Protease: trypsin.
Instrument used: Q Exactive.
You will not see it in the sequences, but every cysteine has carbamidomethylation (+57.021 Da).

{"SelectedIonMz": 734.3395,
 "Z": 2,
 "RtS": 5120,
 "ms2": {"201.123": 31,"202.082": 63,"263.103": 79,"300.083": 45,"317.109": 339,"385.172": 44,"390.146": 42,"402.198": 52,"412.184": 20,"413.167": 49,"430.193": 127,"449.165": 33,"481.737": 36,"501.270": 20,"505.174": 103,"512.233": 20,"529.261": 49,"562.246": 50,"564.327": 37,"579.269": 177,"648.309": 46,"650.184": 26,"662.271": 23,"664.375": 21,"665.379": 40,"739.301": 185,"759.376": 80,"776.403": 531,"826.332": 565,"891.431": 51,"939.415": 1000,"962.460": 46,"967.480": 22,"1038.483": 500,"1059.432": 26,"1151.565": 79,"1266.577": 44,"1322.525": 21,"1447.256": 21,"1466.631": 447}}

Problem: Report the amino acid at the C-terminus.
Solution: Arginine, symbol R.

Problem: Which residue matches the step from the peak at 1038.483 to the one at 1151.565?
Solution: Gap of 113.082 observed, consistent with residue mass 113.084 for leucine or isoleucine (L/I).

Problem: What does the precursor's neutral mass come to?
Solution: 1466.664 Da = 2 × (m/z − 1.00728).

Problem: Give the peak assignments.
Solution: 939.415 y7; 826.332 y6; 1038.483 y8; 317.109 b3; 739.301 y5; 579.269 y4; 430.193 b4; 1151.565 y9; 202.082 b2; 402.198 a4; 562.246 y4-17; 413.167 b4-17; 529.261 b5; 300.083 b3-17; 201.123 LS internal; 412.184 b4-18; 512.233 b5-17

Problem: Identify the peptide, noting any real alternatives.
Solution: {"SNDLVLSCPCFR": "99%"}

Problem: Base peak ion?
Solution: Peak m/z 939.415 -> y7: the last 7 residues (LSCPCFR), charge 1+.